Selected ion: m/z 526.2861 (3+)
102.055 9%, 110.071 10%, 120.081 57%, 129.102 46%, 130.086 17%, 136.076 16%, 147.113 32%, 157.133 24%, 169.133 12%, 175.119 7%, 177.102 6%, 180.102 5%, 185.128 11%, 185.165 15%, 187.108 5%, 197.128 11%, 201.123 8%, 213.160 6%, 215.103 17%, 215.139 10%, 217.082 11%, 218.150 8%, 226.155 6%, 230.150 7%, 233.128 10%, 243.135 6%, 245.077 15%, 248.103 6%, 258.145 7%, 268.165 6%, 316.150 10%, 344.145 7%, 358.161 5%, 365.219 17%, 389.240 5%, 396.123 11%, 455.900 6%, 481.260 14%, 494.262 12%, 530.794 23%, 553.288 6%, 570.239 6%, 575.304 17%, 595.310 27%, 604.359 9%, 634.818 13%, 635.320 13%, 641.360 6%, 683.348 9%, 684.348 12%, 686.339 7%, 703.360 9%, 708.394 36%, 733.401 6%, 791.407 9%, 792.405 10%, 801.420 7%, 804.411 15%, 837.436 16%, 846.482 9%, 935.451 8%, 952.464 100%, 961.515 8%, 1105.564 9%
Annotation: no ion series assigned
Assignment: no peptide assigned
Observed mass: 1575.836 Da

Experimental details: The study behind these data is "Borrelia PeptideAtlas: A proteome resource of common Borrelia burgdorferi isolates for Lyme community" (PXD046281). Species of origin: Borreliella burgdorferi. Sample conditions: run type: fraction series; strain: B31-5A4; extract: total proteome, high pH reversed-phase fractionation; fraction: fraction 6.